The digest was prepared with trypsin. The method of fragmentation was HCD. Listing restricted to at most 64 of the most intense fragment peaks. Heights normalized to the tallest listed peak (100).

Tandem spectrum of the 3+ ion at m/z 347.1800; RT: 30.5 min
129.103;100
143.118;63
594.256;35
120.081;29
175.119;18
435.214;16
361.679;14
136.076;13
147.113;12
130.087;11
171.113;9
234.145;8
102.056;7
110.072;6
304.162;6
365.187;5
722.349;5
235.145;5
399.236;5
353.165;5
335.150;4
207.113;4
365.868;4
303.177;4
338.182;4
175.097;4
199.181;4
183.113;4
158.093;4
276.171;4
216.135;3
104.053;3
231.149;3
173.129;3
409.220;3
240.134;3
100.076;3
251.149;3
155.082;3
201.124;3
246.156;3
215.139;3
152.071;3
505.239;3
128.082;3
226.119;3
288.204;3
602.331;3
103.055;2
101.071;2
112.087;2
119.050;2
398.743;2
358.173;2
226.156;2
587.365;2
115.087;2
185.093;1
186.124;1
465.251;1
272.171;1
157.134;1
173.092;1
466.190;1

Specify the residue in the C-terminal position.
Lysine, written K.

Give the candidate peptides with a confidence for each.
{"GLFKGGDMSK": "confident, 99%"}

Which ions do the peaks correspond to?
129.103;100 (y_1-H2O)
143.118;63 (a_2)
594.256;35 (y_6)
120.081;29 (immonium F)
175.119;18 (?)
435.214;16 (y_8++)
361.679;14 (y_7++)
136.076;13 (?)
147.113;12 (y_1)
130.087;11 (y_1-NH3)
171.113;9 (b_2)
234.145;8 (y_2)
102.056;7 (?)
110.072;6 (?)
304.162;6 (?)
365.187;5 (y_3)
722.349;5 (y_7)
235.145;5 (?)
399.236;5 (?)
353.165;5 (y_7-NH3++)
335.150;4 (?)
207.113;4 (?)
365.868;4 (?)
303.177;4 (?)
338.182;4 (?)
175.097;4 (?)
199.181;4 (?)
183.113;4 (?)
158.093;4 (?)
276.171;4 (int FK)
216.135;3 (y_2-H2O)
104.053;3 (immonium M)
231.149;3 (?)
173.129;3 (?)
409.220;3 (?)
240.134;3 (?)
100.076;3 (?)
251.149;3 (?)
155.082;3 (?)
201.124;3 (?)
246.156;3 (?)
215.139;3 (?)
152.071;3 (?)
505.239;3 (?)
128.082;3 (?)
226.119;3 (?)
288.204;3 (?)
602.331;3 (?)
103.055;2 (?)
101.071;2 (?)
112.087;2 (?)
119.050;2 (?)
398.743;2 (?)
358.173;2 (int KGGD)
226.156;2 (?)
587.365;2 (?)
115.087;2 (?)
185.093;1 (?)
186.124;1 (int KG)
465.251;1 (?)
272.171;1 (?)
157.134;1 (?)
173.092;1 (?)
466.190;1 (?)

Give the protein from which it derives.
Signal recognition particle subunit SRP54 (SRP54, P61011), residues 439 to 448.